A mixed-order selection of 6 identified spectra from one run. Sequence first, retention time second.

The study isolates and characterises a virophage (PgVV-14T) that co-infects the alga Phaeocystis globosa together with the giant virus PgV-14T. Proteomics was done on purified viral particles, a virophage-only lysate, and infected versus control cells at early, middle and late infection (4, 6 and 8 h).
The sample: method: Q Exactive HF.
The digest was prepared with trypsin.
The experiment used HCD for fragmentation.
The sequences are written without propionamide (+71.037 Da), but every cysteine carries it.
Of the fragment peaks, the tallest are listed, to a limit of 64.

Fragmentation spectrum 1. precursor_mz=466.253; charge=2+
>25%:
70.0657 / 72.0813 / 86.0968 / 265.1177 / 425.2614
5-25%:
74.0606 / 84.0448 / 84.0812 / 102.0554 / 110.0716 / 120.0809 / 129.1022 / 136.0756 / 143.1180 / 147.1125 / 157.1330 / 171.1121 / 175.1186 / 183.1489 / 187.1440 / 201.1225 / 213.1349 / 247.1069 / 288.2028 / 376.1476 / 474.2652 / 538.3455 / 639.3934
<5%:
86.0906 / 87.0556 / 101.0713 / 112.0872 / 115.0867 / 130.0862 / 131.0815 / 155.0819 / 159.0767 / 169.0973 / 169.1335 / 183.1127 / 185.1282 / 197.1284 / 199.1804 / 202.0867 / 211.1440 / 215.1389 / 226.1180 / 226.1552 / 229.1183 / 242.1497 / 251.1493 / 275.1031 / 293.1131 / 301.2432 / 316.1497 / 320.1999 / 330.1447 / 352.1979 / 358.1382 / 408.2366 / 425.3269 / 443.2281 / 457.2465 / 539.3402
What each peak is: y1+ = 175.1186, y2+ = 288.2028, y3+ = 425.2614, y4+ = 538.3455, y5+ = 639.3934, y5++ = 320.1999, b2+ = 293.1131, y3-NH3+ = 408.2366, b2-H2O+ = 275.1031, b3-H2O+ = 376.1476, a1+ = 102.0554, a2+ = 265.1177, precursor-H2O++ = 457.2465, TI-CO internal = 187.1440, TI-H2O internal = 197.1284, TI internal = 215.1389, IH internal = 251.1493, TIH internal = 352.1979, T immonium = 74.0606, E-H2O immonium = 84.0448, L/I immonium = 86.0968, H immonium = 110.0716, R-NH3 immonium = 112.0872, Y immonium = 136.0756
Suggested sequence: EYTIHLR (confident, 98%)
tR = 40.8 min

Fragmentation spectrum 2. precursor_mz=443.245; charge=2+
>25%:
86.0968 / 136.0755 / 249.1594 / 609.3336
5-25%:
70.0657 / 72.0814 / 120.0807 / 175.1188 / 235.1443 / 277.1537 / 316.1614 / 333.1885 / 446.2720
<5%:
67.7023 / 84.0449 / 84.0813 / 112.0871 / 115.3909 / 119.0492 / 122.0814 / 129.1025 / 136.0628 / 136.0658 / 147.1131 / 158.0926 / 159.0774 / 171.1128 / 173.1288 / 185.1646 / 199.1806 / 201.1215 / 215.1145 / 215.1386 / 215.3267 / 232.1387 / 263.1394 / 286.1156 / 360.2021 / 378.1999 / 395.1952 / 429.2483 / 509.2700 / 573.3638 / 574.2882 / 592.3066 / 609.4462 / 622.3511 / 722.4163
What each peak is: y1+ = 175.1188, y2+ = 232.1387, y3+ = 333.1885, y4+ = 446.2720, y5+ = 609.3336, y6+ = 722.4163, b2+ = 277.1537, y1-NH3+ = 158.0926, y2-NH3+ = 215.1145, y3-NH3+ = 316.1614, y4-NH3+ = 429.2483, y5-NH3+ = 592.3066, a2+ = 249.1594, TG internal = 159.0774, IT internal = 215.1386, YIT internal = 378.1999, L/I immonium = 86.0968, R-NH3 immonium = 112.0871, Y immonium = 136.0755
Suggested sequence: YLYITGR (confident, 99%)
tR = 51.8 min

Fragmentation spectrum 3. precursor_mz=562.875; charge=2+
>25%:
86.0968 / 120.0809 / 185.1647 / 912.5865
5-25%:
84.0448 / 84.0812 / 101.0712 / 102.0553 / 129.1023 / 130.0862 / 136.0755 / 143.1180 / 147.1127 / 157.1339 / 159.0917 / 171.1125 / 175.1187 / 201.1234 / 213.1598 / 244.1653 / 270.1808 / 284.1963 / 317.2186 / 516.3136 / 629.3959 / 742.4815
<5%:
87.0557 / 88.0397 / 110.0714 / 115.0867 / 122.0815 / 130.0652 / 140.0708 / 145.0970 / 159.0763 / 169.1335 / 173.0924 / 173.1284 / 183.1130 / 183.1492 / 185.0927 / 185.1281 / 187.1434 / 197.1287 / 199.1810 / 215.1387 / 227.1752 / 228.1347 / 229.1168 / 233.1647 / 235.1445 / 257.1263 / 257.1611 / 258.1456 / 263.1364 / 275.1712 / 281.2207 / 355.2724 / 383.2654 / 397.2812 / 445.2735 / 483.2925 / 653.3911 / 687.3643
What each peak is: y1+ = 147.1127, y3+ = 317.2186, y4+ = 445.2735, y5+ = 516.3136, y6+ = 629.3959, y7+ = 742.4815, y9+ = 912.5865, b2+ = 213.1598, b3+ = 270.1808, b4+ = 383.2654, y1-H2O+ = 129.1023, y1-NH3+ = 130.0862, a2+ = 185.1647, a4+ = 355.2724, IG-CO internal = 143.1180, IA-CO internal = 157.1339, IG internal = 171.1125, IA internal = 185.1281, LL-CO internal = 199.1810, LL internal = 227.1752, AQG internal = 257.1263, IGL internal = 284.1963, IGLL internal = 397.2812, Q-NH3 immonium = 84.0448, K-NH3 immonium = 84.0812, L/I immonium = 86.0968, Q immonium = 101.0712
Suggested sequence: VIGLLIAQGIK (confident, 99%)
tR = 105.0 min

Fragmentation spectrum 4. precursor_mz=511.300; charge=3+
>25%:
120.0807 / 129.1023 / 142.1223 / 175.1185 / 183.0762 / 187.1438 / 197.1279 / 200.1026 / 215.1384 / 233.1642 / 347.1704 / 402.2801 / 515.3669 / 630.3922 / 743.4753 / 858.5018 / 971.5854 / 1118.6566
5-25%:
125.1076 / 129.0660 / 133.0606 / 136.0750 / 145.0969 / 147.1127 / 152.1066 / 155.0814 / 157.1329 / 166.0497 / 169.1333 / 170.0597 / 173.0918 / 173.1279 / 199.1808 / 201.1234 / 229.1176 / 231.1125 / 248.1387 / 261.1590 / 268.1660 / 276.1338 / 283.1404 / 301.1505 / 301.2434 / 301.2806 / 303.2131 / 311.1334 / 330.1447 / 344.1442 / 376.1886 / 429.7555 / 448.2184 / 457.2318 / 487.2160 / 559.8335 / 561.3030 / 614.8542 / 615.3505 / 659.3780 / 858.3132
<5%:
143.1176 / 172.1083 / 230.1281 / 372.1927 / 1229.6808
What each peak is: y1+ = 175.1185, y2+ = 303.2131, y3+ = 402.2801, y4+ = 515.3669, y5+ = 630.3922, y6+ = 743.4753, y7+ = 858.5018, y7++ = 429.7555, y8+ = 971.5854, y9+ = 1118.6566, y9++ = 559.8335, y11++ = 659.3780, b2+ = 215.1384, b5+ = 561.3030, b11+ = 1229.6808, y10-H2O++ = 614.8542, y10-NH3++ = 615.3505, b2-H2O+ = 197.1279, b3-H2O+ = 268.1660, a2+ = 187.1438, TA-CO internal = 145.0969, TA-H2O internal = 155.0814, AQ-CO internal = 172.1083, TA internal = 173.0918, AQ internal = 200.1026, LD-CO internal = 201.1234, LD internal = 229.1176, FL-CO internal = 233.1642, QF-CO internal = 248.1387, FL internal = 261.1590, QF internal = 276.1338, TAQ-H2O internal = 283.1404, TAQ internal = 301.1505, DLD internal = 344.1442, AQF internal = 347.1704, FLD internal = 376.1886, TAQF internal = 448.2184, LDLD internal = 457.2318, F immonium = 120.0807
Suggested sequence: LTAQFLDLDIVKR (confident, 99%)
tR = 111.1 min

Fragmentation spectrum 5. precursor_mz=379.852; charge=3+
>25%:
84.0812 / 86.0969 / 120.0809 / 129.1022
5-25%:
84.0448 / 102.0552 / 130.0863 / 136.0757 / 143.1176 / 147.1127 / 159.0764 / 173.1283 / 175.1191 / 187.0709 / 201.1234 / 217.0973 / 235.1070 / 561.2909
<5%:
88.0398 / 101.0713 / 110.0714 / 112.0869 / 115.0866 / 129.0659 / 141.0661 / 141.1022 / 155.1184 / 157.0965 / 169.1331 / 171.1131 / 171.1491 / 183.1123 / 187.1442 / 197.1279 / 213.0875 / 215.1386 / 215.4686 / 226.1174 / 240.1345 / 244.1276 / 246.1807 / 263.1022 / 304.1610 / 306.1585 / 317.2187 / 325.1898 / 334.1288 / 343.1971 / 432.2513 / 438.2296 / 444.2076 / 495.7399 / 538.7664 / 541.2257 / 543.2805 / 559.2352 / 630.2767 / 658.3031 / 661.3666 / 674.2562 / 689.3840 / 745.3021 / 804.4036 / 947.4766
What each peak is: y1+ = 147.1127, y2+ = 246.1807, y3+ = 317.2187, y4+ = 432.2513, y5+ = 561.2909, y6+ = 689.3840, y7+ = 804.4036, y8++ = 438.2296, y9++ = 495.7399, b2+ = 263.1022, y1-H2O+ = 129.1022, y1-NH3+ = 130.0863, y5-H2O+ = 543.2805, a2+ = 235.1070, ADKE internal = 444.2076, E-H2O immonium = 84.0448, K-NH3 immonium = 84.0812, D immonium = 88.0398, E immonium = 102.0552, F immonium = 120.0809
Suggested sequence: FDADKEDAVK (confident, 99%)
tR = 18.7 min

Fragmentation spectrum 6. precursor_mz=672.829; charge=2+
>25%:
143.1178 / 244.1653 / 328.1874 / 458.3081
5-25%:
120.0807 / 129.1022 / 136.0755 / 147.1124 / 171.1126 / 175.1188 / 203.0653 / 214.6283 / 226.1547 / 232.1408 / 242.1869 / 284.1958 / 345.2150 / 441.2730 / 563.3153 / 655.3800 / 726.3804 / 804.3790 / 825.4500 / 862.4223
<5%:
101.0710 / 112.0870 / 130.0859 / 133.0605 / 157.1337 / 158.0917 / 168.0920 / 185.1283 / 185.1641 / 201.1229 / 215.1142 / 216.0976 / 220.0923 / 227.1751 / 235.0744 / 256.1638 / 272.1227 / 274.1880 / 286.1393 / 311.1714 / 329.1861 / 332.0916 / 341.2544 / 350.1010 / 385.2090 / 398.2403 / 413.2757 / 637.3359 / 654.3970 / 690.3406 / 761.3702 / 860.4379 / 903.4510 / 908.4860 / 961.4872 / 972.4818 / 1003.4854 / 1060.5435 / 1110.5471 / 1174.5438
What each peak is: y1+ = 147.1124, y2+ = 244.1653, y3+ = 345.2150, y5+ = 563.3153, y6+ = 726.3804, y7+ = 825.4500, y8+ = 972.4818, y10+ = 1174.5438, b2+ = 171.1126, b3+ = 286.1393, y1-H2O+ = 129.1022, y1-NH3+ = 130.0859, y2-H2O+ = 226.1547, y3-NH3+ = 328.1874, y4-H2O+ = 398.2403, y8-CH4SO+ = 908.4860, y10-CH4SO+ = 1110.5471, a2+ = 143.1178, DSM[Oxidation]-H2O internal = 332.0916, DSM[Oxidation] internal = 350.1010, F immonium = 120.0807, Y immonium = 136.0755
Suggested sequence: GLDSM[Oxidation]VYFATPK (confident, 99%)
tR = 74.9 min